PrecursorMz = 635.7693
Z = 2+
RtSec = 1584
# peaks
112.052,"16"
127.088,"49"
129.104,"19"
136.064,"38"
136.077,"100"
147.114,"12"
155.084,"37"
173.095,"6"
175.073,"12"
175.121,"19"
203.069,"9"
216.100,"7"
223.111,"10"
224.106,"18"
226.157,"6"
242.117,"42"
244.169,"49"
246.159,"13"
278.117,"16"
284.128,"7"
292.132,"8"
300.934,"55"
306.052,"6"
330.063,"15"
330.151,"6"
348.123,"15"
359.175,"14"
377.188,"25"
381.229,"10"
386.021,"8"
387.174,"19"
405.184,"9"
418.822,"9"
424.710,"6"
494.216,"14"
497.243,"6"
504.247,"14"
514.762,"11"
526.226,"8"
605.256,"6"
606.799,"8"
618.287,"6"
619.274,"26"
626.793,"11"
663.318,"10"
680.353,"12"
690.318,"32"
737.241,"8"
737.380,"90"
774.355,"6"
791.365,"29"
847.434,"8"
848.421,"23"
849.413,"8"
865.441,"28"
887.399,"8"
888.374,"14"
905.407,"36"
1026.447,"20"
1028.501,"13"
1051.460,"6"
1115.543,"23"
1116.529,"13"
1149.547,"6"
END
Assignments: 175.12 y1+ +R; 246.16 y2+ +A; 504.25 y4+ +EE; 619.27 y5+ +N[+0.9840]; 690.32 y6+ +A; 791.37 y7+ +T; 905.41 y8+ +N; 203.07 b2+ +DS; 887.40 y8-H2O+; 888.37 y8-NH3+; 526.23 y9-NH3++; 348.12 b3-H2O+; 175.07 a2+; 136.08 imm Y
Sequence: DSYNTAN[+0.9840]EEAR
Estimated probability: 0.99
Modified residues: deamidation on N7
Theoretical neutral mass: 1269.5109 Da
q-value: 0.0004

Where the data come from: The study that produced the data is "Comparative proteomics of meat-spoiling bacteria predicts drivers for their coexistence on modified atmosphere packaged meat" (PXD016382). Sample conditions: material: bacterial cells; medium: meat simulation medium; time: exponential growth phase. Protease used: trypsin. Acquisition details: instrument Q Exactive HF-X, fragmentation HCD.